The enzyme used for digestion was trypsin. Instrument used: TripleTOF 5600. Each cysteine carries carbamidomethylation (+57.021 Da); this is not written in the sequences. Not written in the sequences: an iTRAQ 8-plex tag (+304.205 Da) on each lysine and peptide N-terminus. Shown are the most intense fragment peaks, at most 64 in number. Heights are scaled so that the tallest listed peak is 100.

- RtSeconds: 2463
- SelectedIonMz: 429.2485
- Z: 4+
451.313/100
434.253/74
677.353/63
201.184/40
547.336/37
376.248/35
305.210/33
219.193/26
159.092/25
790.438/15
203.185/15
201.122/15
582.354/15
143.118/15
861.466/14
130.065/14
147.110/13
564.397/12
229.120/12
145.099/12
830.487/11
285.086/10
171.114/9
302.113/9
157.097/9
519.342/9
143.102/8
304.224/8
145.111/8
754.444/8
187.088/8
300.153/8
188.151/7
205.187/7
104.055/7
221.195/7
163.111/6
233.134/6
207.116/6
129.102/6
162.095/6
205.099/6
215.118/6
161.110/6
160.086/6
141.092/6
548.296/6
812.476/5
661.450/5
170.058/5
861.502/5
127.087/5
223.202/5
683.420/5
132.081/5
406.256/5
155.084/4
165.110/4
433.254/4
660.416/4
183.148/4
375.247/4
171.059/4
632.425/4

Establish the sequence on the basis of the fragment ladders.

For the precursor at m/z 429.2485 in charge state 4+, the neutral mass is 1712.965 Da.

With water plus a proton (19.018) as the starting point, the y ladder from the C-terminus reads:
y1 451.313: +432.295 = K(+304.21)
y2 582.354: +131.041 = M
y3 683.420: +101.066 = T
y4 754.444: +71.024 = A
Interval from the last y ion to the full peptide (MH+): 959.53 = an unassigned stretch

The b series goes from the N-terminus, and its starting value is a proton (1.007):
b1 376.248: +375.241 = A with the terminal +304.21
b3 677.353: +301.105 = a gap (could be D + W, in either order)
b4 790.438: +113.085 = L/I
b5 861.466: +71.028 = A

Across the two ladders, b 861.466 to the complement of y 754.444: 99.07 = V

What the steps support is A[301.105 Da]LAVATMK; they leave the rest open. Each L may be isoleucine.

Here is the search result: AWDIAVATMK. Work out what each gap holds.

The gap of 301.105 is WD, calculated 301.106.
Its calculated mass is 1712.974 Da, and the precursor gives 1712.965.

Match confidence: high
Assigned peaks:
| m/z | ion |
|---|---|
| 451.313 | y1 |
| 582.354 | y2 |
| 683.420 | y3 |
| 754.444 | y4 |
| 376.248 | b1 |
| 677.353 | b3 |
| 790.438 | b4 |
| 861.466 | b5 |
| 300.153 | DIA internal |
| 104.055 | Imm-M |
| 159.092 | Imm-W |
| 305.210 | tag ion |